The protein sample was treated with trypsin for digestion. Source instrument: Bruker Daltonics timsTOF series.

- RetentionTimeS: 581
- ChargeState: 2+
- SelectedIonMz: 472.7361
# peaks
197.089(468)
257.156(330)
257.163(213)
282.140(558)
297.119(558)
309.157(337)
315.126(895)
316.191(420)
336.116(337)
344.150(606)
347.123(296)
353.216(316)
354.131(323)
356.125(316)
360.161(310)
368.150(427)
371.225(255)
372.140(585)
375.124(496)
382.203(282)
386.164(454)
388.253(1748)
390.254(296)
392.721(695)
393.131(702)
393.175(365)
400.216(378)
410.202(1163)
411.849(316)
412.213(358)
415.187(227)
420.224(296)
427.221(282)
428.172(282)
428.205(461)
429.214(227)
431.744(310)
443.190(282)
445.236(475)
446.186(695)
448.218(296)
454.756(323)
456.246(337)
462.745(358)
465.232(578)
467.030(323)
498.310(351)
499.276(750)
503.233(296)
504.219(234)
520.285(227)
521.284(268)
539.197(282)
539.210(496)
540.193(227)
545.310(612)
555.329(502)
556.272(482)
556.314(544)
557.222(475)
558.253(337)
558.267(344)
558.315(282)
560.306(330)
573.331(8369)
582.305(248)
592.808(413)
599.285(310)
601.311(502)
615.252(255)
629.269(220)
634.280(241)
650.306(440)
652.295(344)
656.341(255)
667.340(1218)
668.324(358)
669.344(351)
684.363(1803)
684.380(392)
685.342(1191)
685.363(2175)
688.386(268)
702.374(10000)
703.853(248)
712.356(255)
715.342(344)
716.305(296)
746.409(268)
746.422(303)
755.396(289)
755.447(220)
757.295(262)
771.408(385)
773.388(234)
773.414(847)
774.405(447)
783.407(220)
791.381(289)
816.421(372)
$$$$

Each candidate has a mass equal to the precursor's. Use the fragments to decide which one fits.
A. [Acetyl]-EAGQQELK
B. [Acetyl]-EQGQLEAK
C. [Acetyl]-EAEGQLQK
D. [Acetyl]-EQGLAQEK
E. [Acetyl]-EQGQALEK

Answer: C

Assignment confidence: 90%
Annotation: [(297.119, "internal EGQ-H2O"), (315.126, "internal EGQ"), (344.150, "a3"), (354.131, "b3-H2O"), (371.225, "y3-NH3"), (372.140, "b3"), (386.164, "internal AEGQ"), (388.253, "y3"), (539.210, "b5-H2O"), (540.193, "b5-NH3"), (556.314, "y5-NH3"), (557.222, "b5"), (573.331, "y5"), (652.295, "b6-H2O"), (684.363, "y6-H2O"), (685.342, "y6-NH3"), (702.374, "y6"), (755.396, "y7-H2O"), (773.414, "y7")]